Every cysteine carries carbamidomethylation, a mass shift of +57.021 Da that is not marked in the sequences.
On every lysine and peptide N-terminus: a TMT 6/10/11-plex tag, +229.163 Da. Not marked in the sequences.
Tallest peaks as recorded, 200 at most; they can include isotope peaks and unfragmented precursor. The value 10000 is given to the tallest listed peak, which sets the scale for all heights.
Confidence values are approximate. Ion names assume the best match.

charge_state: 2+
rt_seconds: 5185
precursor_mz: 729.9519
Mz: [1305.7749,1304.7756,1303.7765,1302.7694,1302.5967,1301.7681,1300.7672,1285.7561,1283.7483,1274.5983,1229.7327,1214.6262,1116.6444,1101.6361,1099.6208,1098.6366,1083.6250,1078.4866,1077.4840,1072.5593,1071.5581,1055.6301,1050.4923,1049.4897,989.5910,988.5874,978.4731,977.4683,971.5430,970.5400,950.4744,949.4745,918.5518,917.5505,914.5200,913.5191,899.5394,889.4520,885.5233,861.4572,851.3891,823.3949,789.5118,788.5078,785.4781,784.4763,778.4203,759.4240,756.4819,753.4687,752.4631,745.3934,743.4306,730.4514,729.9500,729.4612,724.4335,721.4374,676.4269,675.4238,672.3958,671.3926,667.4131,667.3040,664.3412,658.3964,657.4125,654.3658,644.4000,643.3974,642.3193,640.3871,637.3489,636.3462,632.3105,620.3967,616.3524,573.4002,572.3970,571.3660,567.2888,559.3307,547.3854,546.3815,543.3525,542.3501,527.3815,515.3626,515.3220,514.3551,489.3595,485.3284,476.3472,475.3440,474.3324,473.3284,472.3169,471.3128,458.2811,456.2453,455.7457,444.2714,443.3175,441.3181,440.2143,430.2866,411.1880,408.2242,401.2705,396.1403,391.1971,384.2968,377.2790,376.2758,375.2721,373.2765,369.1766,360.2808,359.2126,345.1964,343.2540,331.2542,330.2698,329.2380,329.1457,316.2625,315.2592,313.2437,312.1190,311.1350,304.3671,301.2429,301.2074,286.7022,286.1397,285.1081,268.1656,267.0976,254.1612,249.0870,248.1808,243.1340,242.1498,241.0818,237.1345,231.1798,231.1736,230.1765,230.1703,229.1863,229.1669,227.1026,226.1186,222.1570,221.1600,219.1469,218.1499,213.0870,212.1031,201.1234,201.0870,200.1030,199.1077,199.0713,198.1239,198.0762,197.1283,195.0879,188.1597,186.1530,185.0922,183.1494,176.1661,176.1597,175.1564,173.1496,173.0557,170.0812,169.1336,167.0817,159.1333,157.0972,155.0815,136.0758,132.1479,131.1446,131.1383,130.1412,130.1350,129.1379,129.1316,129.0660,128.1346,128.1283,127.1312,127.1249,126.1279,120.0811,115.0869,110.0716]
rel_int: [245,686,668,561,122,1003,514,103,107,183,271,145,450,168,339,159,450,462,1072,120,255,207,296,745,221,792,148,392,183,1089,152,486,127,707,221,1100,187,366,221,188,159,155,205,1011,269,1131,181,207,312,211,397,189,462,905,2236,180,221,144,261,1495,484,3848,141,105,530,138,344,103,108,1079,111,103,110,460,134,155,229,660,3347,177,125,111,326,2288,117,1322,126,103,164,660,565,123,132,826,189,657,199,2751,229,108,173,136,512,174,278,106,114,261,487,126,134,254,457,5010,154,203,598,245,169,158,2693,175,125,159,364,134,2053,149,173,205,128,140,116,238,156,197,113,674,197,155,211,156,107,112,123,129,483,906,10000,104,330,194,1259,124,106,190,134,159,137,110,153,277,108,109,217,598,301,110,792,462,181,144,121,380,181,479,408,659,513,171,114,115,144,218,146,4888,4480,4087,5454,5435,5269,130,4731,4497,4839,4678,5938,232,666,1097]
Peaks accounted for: reporter (126.1279), reporter (127.1249), reporter (127.1312), reporter (128.1283), reporter (128.1346), reporter (129.1316), reporter (129.1379), reporter (130.1350), reporter (130.1412), reporter (131.1383), reporter (131.1446), reporter 13C (132.1479), internal QA (200.1030), internal AE (201.0870), intact tag (230.1703), intact tag 13C (231.1736), internal EI (243.1340), internal QAE-H2O (311.1350), a1 (315.2592), a1 13C (316.2625), internal QAE (329.1457), b1 (343.2540), y1 (376.2758), y1 13C (377.2790), a2 (443.3175), b2 (471.3128), b2 13C (472.3169), y2 (489.3595), a3 (514.3551), a3 13C (515.3626), b3 (542.3501), b3 13C (543.3525), y3 (546.3815), y3 13C (547.3854), a4 (643.3974), a4 13C (644.4000), b4-NH3 (654.3658), y4-H2O (657.4125), y4-NH3 (658.3964), b4 (671.3926), b4 13C (672.3958), y4 (675.4238), y4 13C (676.4269), p-NH3++ (721.4374), p++ (729.9500), p++ 13C (730.4514), a5 (756.4819), b5 (784.4763), b5 13C (785.4781), y5 (788.5078), y5 13C (789.5118), a6 (885.5233), y6-H2O (899.5394), b6 (913.5191), b6 13C (914.5200), y6 (917.5505), y6 13C (918.5518), b7 (970.5400), b7 13C (971.5430), y7 (988.5874), y7 13C (989.5910), a8 (1055.6301), b8 (1083.6250), y8-H2O (1098.6366), y8-NH3 (1099.6208), y8 (1116.6444)
Best candidate: LQAEIEGLK [very high]
Monoisotopic mass: 1457.8859 Da
Precursor mass error: +2.3 ppm
Share of listed intensity explained: 72%
Bonds covered: 8 of 8
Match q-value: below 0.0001
Source protein: Keratin, type II cytoskeletal 8 (KRT8, P05787)
Protein positions: 317-325
Organism: Homo sapiens
Measured neutral mass: 1457.889 Da

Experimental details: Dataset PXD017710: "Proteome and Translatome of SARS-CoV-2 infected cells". Sample: Homo sapiens. Sample conditions: run type: fraction series; material: cells; fraction: 3. Enzymatic digestion was performed using trypsin. Fragment spectra were generated by HCD and measured on Q Exactive HF.